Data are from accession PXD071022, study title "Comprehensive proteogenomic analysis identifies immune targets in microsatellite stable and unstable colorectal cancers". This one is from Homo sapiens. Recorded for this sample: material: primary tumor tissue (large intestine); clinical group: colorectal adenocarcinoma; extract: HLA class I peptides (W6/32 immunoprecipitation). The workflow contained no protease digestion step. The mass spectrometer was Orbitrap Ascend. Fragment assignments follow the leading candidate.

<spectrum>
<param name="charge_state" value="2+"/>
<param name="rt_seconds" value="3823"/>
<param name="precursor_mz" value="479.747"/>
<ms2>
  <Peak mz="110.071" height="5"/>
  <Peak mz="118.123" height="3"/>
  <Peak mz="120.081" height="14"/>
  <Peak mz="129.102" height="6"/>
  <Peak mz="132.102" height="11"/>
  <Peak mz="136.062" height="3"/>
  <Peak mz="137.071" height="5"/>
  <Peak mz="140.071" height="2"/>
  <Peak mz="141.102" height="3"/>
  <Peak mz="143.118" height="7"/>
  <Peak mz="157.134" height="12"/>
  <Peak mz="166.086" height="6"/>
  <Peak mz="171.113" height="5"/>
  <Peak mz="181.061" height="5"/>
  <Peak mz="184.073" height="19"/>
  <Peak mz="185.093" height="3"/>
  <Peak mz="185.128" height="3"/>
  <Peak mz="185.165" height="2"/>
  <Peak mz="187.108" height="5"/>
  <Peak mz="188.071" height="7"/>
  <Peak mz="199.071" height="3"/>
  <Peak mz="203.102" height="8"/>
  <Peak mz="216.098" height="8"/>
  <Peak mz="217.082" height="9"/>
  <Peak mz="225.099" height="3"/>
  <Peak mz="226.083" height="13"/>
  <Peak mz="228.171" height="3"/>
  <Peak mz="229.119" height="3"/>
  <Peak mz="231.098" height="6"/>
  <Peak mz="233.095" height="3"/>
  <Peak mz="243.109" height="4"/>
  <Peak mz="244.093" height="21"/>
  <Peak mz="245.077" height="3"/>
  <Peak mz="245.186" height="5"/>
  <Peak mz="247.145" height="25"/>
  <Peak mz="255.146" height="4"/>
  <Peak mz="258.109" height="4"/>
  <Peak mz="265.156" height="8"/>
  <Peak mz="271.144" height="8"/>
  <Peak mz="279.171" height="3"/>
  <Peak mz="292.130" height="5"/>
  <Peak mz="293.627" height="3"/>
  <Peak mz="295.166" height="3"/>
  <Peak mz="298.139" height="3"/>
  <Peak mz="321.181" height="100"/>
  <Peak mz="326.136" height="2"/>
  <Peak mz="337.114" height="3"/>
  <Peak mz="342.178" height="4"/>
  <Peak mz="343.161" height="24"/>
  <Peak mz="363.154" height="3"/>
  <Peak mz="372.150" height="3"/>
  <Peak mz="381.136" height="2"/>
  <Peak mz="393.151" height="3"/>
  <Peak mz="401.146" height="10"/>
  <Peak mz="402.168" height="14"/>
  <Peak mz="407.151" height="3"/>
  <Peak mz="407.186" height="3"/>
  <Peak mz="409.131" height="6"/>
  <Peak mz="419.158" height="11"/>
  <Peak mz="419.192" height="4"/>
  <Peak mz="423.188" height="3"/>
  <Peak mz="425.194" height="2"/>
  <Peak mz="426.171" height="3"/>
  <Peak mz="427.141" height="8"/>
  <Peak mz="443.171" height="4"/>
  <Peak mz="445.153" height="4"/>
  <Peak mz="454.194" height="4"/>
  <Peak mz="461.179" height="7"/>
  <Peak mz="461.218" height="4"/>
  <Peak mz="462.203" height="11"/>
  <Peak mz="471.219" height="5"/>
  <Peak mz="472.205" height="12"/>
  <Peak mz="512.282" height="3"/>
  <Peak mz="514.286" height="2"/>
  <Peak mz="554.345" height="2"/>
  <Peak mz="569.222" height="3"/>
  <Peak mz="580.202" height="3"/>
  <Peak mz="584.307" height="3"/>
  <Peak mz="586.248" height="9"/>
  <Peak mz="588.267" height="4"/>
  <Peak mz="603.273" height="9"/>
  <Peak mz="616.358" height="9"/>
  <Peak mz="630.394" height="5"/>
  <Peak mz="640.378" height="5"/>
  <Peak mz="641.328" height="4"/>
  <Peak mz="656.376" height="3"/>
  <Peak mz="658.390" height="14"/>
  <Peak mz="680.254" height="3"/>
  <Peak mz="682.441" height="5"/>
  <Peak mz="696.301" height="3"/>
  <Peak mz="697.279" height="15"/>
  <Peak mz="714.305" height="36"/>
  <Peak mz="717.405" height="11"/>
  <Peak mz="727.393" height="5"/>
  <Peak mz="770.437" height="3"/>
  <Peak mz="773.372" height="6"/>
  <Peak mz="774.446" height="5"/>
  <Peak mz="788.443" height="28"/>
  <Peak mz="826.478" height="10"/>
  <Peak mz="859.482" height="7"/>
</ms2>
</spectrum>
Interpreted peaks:
132.102 → y1
216.098 → a2
226.083 → b2-H2O
244.093 → b2
245.186 → y2
326.136 → b3-NH3
343.161 → b3
372.150 → ENQ internal
454.194 → b4-H2O
471.219 → VENQ internal
472.205 → b4
569.222 → b5-NH3
586.248 → b5
696.301 → b6-H2O
697.279 → b6-NH3
714.305 → b6
Top hit: NEVENQIL
Confidence: probable, 95%
Theoretical neutral mass: 957.4767 Da
Matched intensity: 23%
Bond coverage: 6 of 7
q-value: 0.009
Order taken from the database: N1-E2